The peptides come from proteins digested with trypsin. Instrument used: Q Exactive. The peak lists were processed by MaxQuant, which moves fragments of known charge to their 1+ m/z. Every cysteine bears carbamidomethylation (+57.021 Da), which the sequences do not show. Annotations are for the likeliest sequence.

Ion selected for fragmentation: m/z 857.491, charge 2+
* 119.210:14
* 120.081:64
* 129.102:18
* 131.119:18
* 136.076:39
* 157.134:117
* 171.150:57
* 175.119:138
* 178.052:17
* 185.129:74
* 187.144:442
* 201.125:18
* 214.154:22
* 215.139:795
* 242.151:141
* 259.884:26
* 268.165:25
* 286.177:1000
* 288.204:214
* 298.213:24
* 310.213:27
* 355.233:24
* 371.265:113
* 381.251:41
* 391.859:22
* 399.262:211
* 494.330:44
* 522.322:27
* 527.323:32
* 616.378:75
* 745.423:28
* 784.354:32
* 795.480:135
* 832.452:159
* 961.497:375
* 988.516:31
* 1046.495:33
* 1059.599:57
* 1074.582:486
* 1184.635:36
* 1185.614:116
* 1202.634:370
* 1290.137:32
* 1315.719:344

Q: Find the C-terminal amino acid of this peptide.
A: That is arginine (R).

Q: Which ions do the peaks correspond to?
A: 157.134 -> internal LA-CO, 175.119 -> y1, 185.129 -> internal LA, 187.144 -> a2, 214.154 -> internal LQ-CO, 215.139 -> b2, 242.151 -> internal LQ, 268.165 -> b3-H2O, 286.177 -> b3, 288.204 -> y2, 298.213 -> internal LAI, 355.233 -> internal ILQ, 371.265 -> a4, 381.251 -> b4-H2O, 399.262 -> b4, 494.330 -> b5-H2O, 616.378 -> y5, 745.423 -> y6, 832.452 -> y7, 961.497 -> y8, 1074.582 -> y9, 1184.635 -> y10-H2O, 1185.614 -> y10-NH3, 1202.634 -> y10, 1315.719 -> y11

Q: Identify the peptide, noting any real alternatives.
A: TLAILQIESEKAELR (0.99)